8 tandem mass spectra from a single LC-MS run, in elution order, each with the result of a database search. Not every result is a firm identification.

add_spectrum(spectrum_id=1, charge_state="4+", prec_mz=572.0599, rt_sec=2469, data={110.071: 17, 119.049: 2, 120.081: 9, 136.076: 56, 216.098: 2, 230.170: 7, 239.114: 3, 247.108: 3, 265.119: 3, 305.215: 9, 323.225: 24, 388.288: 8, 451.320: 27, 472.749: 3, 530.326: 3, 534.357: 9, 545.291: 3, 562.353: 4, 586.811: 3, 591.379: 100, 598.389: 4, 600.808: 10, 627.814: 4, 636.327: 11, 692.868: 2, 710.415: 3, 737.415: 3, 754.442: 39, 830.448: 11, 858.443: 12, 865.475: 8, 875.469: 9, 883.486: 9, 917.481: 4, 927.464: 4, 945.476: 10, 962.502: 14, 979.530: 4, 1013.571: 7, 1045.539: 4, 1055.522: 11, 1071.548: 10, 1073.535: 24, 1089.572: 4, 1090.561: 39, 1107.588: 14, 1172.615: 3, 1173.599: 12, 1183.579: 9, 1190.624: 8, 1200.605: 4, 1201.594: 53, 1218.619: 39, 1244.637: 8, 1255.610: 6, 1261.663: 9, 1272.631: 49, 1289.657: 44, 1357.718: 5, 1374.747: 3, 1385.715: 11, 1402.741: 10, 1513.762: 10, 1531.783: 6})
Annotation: Imm-H 110.07; Imm-F 120.08; Imm-Y 136.08; internal SQ 216.10; intact tag 305.22; y1 451.32; b6-H2O 2+ 472.75; y2 534.36; y3 591.38; b8-H2O 2+ 600.81; b9-H2O 2+ 636.33; b10-H2O 2+ 692.87; y4-NH3 737.42; y4 754.44; b5-NH3 858.44; y5-H2O 865.48; b5 875.47; y5 883.49; b6-NH3 945.48; b6 962.50; b7-NH3 1073.54; b7 1090.56; a8 1190.62; b8-H2O 1200.61; b8-NH3 1201.59; b8 1218.62; a9 1261.66; b9-NH3 1272.63; b9 1289.66; a10 1374.75; b10-NH3 1385.72; b10 1402.74; b11-H2O 1513.76; b11 1531.78
Possible peptides:
  [TMTpro]-QGTFHSQQALEYGT[Dehydrated]K[TMTpro] - 0.90
Bond coverage: 10 of 14 | Neutral mass: 2284.210 Da | Residues whose order the peaks leave open: Q1-H5

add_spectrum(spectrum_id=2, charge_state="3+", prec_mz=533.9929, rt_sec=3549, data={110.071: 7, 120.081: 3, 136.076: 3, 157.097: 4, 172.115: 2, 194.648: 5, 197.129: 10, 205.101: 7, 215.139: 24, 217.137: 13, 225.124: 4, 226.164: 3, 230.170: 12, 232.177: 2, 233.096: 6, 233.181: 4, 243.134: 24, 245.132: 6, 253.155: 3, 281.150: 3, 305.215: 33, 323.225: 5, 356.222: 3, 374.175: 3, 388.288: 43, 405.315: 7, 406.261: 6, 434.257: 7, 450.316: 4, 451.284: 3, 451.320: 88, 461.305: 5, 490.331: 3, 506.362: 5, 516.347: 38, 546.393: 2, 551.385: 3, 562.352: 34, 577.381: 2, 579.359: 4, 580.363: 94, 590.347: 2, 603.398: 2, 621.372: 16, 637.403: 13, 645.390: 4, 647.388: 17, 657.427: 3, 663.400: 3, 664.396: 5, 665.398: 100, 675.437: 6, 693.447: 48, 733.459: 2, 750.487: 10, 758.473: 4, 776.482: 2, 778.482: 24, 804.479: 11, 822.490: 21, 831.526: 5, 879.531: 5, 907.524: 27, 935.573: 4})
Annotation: internal TM-CO 205.10; internal LE-CO 215.14; internal ML-CO 217.14; internal LE-H2O 225.12; y1 2+ 226.16; internal TM 233.10; internal LE 243.13; internal ML 245.13; intact tag 305.22; internal MLE 374.18; a1 405.32; y1 451.32; a2 506.36; b2-H2O 516.35; y2-H2O 562.35; y2 580.36; a3 637.40; b3-H2O 647.39; b3 665.40; y3-H2O 675.44; y3 693.45; a4 750.49; b4 778.48; y4-H2O 804.48; y4 822.49; a5 879.53; b5 907.52; y5 935.57
Possible peptides:
  K[TMTpro]TMLELEK[TMTpro] - 0.80
  [TMTpro]-KTMLELEK[TMTpro] - 0.10
  another sequence or form - 0.10
Species: Rattus norvegicus | Neutral mass: 1598.957 Da

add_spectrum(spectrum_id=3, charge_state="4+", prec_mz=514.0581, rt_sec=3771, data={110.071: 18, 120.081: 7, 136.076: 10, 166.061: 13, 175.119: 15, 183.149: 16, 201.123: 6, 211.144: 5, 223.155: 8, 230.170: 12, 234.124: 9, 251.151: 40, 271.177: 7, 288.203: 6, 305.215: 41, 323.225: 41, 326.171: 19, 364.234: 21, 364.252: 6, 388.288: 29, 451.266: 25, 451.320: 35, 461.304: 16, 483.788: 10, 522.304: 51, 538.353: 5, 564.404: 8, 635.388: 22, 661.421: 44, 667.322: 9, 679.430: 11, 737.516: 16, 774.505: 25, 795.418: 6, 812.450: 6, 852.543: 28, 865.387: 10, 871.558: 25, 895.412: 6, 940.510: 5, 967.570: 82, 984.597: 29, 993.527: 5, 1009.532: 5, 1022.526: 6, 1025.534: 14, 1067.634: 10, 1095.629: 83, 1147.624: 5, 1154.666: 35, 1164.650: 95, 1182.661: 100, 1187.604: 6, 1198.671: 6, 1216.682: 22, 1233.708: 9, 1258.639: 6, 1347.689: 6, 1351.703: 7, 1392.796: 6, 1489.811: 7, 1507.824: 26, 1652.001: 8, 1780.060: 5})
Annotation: internal PL-CO 183.15; internal PL 211.14; intact tag 305.22; y1 451.32; y2 564.40; y3 661.42; b1 737.52; y4 774.51; b2 852.54; y5 871.56; b3 967.57; a4 1067.63; b4 1095.63; a5 1154.67; b5-H2O 1164.65; b5 1182.66; b7 1392.80; b8 1489.81
Possible peptides:
  [TMTpro]-K[TMTpro]DDQSPLD[Dehydrated]IK[TMTpro] - 0.90
Bond coverage: 9 of 9 | Species: Rattus norvegicus | Neutral mass: 2052.203 Da | Residues whose order the peaks leave open: none

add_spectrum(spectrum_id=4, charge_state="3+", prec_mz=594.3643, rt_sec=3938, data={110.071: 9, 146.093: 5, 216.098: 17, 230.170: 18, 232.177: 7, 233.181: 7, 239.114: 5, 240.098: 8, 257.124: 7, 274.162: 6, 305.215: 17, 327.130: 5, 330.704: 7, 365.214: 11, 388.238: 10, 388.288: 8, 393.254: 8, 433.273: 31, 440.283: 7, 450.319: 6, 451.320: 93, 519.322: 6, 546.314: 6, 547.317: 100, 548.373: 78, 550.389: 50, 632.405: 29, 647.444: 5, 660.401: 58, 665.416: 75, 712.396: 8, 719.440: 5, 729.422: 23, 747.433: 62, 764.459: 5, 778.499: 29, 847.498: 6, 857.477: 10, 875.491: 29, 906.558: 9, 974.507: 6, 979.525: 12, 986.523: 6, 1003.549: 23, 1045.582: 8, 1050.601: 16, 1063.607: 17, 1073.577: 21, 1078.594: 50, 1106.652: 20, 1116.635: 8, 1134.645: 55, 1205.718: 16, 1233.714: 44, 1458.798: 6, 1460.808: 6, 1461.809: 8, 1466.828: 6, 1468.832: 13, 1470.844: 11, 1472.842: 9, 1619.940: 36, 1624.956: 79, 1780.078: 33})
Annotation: intact tag 305.22; b1 433.27; y1 451.32; a2 519.32; b2 547.32; y2 550.39; a3 632.41; b3 660.40; b6-NH3 1050.60; prec 1780.08
Possible peptides:
  [TMTpro]-QNIFLFYVK[TMTpro] with an M+1 precursor - 0.90
Bond coverage: 5 of 8 | Species: Rattus norvegicus | Neutral mass: 1780.071 Da (M+1 peak) | Residues whose order the peaks leave open: F4-Y7

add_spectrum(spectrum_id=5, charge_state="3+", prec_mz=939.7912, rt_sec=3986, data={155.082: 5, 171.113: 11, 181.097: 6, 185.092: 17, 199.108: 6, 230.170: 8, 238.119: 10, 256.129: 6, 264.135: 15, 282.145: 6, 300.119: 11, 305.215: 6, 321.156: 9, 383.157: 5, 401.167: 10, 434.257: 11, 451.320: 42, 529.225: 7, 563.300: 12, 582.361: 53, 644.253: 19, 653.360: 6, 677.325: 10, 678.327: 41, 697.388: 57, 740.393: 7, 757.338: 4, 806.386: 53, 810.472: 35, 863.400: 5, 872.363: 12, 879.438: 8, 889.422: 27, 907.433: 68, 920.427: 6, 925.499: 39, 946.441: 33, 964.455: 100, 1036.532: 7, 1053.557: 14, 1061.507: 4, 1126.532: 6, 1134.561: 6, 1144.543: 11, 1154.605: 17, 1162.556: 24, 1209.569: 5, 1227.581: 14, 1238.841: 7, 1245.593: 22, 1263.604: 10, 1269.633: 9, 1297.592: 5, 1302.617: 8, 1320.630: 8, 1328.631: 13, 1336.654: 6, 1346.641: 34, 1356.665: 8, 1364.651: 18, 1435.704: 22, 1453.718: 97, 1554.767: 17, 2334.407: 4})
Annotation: internal GP 155.08; internal PT-CO 171.11; internal PT-H2O 181.10; internal PS 185.09; internal PT 199.11; internal TGP-H2O 238.12; internal TGP 256.13; internal PSD 300.12; intact tag 305.22; internal TPSD 401.17; b1 434.26; y1 451.32; internal PSDTQ 529.23; b2 563.30; y2 582.36; internal PSDTQD 644.25; b3 678.33; y3 697.39; b4 806.39; y4 810.47; a5 879.44; b5-H2O 889.42; b5 907.43; y5 925.50; b6-H2O 946.44; b6 964.46; y6-NH3 1036.53; y6 1053.56; b7 1061.51; a8 1134.56; b8-H2O 1144.54; y7 1154.61; b8 1162.56; b9-H2O 1245.59; b9 1263.60; y8 1269.63; a10 1336.65; b10-H2O 1346.64; y9 1356.67; b10 1364.65; y10-H2O 1435.70; y10 1453.72; y11 1554.77
Possible peptides:
  [TMTpro]-EEN[Deamidated]QTGPTTTPSDTQDLDMK[TMTpro] - 0.99
Bond coverage: 19 of 19 | Species: Rattus norvegicus | Neutral mass: 2816.352 Da | Residues whose order the peaks leave open: none

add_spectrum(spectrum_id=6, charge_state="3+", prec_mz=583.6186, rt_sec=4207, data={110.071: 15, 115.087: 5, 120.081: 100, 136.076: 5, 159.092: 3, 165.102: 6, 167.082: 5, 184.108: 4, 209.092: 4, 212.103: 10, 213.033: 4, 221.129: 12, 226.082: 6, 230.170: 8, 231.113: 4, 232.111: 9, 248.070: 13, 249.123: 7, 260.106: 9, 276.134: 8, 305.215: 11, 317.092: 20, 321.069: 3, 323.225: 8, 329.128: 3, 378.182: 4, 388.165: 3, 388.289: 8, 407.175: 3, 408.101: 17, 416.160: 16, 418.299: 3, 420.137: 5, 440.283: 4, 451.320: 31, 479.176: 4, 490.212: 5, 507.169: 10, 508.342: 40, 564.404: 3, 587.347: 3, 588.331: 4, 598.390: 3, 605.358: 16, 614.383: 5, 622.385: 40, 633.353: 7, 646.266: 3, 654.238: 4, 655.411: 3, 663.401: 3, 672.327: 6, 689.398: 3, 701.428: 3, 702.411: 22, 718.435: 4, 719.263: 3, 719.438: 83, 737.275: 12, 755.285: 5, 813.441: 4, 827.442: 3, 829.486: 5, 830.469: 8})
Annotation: Imm-F 120.08; internal PN-CO 184.11; internal PN 212.10; internal FT-CO 221.13; internal FT-H2O 231.11; internal C[Carbamidomethyl]V-CO 232.11; b2 248.07; internal FT 249.12; internal C[Carbamidomethyl]V 260.11; internal FQ 276.13; intact tag 305.22; internal C[Carbamidomethyl]C[Carbamidomethyl] 321.07; internal C[Carbamidomethyl]VF 407.18; b3 408.10; internal C[Carbamidomethyl]C[Carbamidomethyl]V 420.14; y1 451.32; a4 479.18; b4 507.17; y2 508.34; y3-NH3 605.36; y3 622.39; b5 654.24; y4-H2O 701.43; y4-NH3 702.41; y4 719.44; b6-H2O 737.28; b6 755.29; y5-NH3 830.47
Possible peptides:
  SC[Carbamidomethyl]C[Carbamidomethyl]VFTFQPNGK[TMTpro] - 0.99
Bond coverage: 9 of 11 | Species: Rattus norvegicus | Neutral mass: 1747.834 Da | Residues whose order the peaks leave open: S1-C2, F7-Q8

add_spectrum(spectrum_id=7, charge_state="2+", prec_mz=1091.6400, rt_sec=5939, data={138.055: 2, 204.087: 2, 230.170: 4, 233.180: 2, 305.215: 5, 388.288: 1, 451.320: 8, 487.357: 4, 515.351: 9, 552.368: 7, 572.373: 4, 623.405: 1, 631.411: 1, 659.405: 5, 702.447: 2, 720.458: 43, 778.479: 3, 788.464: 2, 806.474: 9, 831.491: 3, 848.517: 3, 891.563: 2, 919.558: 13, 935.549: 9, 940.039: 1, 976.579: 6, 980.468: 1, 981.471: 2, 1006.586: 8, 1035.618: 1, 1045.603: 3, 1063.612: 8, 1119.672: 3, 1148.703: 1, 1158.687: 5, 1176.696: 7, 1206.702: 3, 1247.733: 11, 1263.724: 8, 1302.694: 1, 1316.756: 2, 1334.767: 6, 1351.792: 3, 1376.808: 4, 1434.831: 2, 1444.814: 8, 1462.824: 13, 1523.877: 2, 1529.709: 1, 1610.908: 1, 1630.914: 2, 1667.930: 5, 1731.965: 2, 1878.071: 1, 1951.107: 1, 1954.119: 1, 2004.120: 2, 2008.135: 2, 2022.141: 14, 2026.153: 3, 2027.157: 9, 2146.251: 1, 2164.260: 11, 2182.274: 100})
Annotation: intact tag 305.22; y1 451.32; a2 487.36; b2 515.35; y2 552.37; b3 572.37; y3 623.41; a4 631.41; b4 659.41; y4-H2O 702.45; y4 720.46; a5 778.48; b5-H2O 788.46; b5 806.47; y5-NH3 831.49; y5 848.52; a6 891.56; b6 919.56; y6 935.55; b7 976.58; y7 1006.59; a8 1035.62; b8-H2O 1045.60; b8 1063.61; y8 1119.67; a9 1148.70; b9-H2O 1158.69; b9 1176.70; y9 1206.70; b10 1247.73; y10 1263.72; b11-H2O 1316.76; b11 1334.77; y11 1376.81; a12 1434.83; b12-H2O 1444.81; b12 1462.82; y12 1523.88; y13 1610.91; b14 1630.91; y14 1667.93; b15 1731.97; prec 2182.27
Possible peptides:
  [TMTpro]-PIGSFLGSLASQPATK[TMTpro] - 0.99
Bond coverage: 14 of 15 | Species: Rattus norvegicus | Neutral mass: 2181.265 Da | Termini: one end was not made by the enzyme | Residues whose order the peaks leave open: P1-I2

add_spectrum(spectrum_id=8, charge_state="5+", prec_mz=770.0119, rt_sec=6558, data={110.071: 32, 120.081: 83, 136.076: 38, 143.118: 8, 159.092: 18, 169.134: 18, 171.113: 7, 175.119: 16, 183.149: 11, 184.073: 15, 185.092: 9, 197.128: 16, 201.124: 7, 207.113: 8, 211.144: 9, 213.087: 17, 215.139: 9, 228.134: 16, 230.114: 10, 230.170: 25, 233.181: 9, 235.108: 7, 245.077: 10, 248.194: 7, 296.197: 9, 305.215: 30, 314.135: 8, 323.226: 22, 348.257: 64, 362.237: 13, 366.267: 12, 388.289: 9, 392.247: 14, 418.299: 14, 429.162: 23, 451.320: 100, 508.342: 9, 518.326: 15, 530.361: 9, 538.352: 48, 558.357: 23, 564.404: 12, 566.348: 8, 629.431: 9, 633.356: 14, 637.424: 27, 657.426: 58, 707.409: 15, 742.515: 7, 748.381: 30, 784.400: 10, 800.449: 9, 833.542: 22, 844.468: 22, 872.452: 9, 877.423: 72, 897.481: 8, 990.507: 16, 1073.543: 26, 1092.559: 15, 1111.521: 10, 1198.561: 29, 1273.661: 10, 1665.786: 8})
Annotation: Imm-Y 136.08; internal PVV 296.20; intact tag 305.22; internal PDT 314.14; b1 362.24; internal PDTD 429.16; y1 451.32; b3 518.33; y2 538.35; b4 633.36; y3 637.42; b5 748.38; y5 833.54; b6 877.42; b7 990.51; b8-H2O 1073.54; b10-H2O 1273.66
Possible peptides:
  [TMTpro]-GGVDDEITLSAYITMALLESSLPDTDPVVSK[TMTpro] with an M+1 precursor - 0.90
Bond coverage: 10 of 30 | Neutral mass: 3845.023 Da (M+1 peak) | Residues whose order the peaks leave open: G2-V3, T8-D26, P27-V28

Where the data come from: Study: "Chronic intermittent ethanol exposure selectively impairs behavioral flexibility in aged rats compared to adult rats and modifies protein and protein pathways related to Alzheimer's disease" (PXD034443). Organism: Rattus norvegicus. Recorded for this sample: material: hippocampus; time: young adult (8 weeks old at start); tmt mix: ethanol gavage and water gavage rats; fraction: 3. Proteolysis: trypsin. The instrument was Q Exactive HF.